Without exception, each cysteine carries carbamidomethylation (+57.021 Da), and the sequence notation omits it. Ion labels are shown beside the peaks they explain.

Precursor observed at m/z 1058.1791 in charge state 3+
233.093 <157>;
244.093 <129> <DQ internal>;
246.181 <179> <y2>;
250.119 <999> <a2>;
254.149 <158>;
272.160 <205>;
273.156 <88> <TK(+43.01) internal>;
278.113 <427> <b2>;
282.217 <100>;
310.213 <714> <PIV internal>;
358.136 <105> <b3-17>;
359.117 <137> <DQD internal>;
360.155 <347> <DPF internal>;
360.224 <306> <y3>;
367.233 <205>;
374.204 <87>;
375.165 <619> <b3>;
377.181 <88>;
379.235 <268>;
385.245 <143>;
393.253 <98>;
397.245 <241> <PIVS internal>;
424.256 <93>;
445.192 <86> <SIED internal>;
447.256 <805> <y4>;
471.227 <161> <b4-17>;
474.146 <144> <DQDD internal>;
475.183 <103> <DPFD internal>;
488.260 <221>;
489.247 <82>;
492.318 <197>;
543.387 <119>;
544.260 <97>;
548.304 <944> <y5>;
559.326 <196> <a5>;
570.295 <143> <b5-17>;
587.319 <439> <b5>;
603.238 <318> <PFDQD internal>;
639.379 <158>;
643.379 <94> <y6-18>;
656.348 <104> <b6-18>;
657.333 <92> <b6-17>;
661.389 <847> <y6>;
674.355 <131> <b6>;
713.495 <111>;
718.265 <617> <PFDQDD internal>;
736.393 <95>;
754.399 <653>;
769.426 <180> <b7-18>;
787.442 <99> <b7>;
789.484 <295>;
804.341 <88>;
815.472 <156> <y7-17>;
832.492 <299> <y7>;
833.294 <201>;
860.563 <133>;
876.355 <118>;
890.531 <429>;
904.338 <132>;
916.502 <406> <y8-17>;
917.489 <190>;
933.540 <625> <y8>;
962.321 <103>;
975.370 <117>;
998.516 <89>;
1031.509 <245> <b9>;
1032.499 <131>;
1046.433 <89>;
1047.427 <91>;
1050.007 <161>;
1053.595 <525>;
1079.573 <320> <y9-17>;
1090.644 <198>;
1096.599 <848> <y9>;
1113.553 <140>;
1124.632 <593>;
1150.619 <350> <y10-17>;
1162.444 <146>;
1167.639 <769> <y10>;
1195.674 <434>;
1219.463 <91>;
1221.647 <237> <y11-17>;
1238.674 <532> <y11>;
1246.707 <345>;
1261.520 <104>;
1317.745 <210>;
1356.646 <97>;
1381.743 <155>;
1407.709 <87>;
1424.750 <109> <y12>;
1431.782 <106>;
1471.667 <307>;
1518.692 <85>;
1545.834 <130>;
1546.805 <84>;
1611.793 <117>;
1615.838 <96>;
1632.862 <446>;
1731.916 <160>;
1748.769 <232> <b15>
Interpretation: NYPIVSIEDPFDQDDWAAYTK(+43.01)LTSNVK
Assignment confidence: 90%
Modified residues: carbamylation on K21
Theoretical neutral mass: 3171.5037 Da
Cleavages seen: 17 of 26
Species: Dreissena polymorpha
Order not shown by the fragments: N1-Y2, I4-V5, E8-D9, P10-D15, V26-K27

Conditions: The specimen is from Dreissena polymorpha. Proteins were proteolysed with trypsin. The experiment used Q Exactive as its mass spectrometer.